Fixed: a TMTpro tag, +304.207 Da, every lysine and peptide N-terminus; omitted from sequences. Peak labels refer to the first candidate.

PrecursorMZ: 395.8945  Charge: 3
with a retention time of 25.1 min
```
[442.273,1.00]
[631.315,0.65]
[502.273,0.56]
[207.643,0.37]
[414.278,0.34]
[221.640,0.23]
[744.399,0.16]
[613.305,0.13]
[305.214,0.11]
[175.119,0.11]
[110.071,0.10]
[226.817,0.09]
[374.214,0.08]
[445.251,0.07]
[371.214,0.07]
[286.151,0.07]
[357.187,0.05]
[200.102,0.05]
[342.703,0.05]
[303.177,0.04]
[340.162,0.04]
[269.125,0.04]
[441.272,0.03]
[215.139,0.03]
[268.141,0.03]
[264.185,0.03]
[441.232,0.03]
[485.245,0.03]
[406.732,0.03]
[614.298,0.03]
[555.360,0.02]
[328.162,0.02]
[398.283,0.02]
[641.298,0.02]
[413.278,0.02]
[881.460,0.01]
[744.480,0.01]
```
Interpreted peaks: 175.12 y1 +R, 303.18 y2 +Q, 374.21 y3 +A, 445.25 y4 +A, 502.27 y5 +G, 631.32 y6 +E, 744.40 y7 +I, 442.27 b1 +H, 221.64 b1(2+), 555.36 b2 +I, 342.70 b3(2+) +E, 371.21 b4(2+) +G, 406.73 b5(2+) +A, 286.15 y2-NH3, 357.19 y3-NH3, 485.25 y5-NH3, 613.31 y6-H2O, 414.28 a1, 200.10 int. AQ, 328.16 int. GAAQ, 110.07 imm. H, 305.21 cleaved tag
Best match: HIEGAAQR (99%)
Mods: only the fixed ones | Chemical formula: C44[13C]7H85N15[15N]2O15 | Precursor error: +2.5 ppm | Intensity explained: 83% | Backbone bonds with an ion: 7 of 7 | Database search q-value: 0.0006 | Neutral mass: 1184.662 Da

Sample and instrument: Protease: trypsin. These spectra were measured on Orbitrap Fusion Lumos.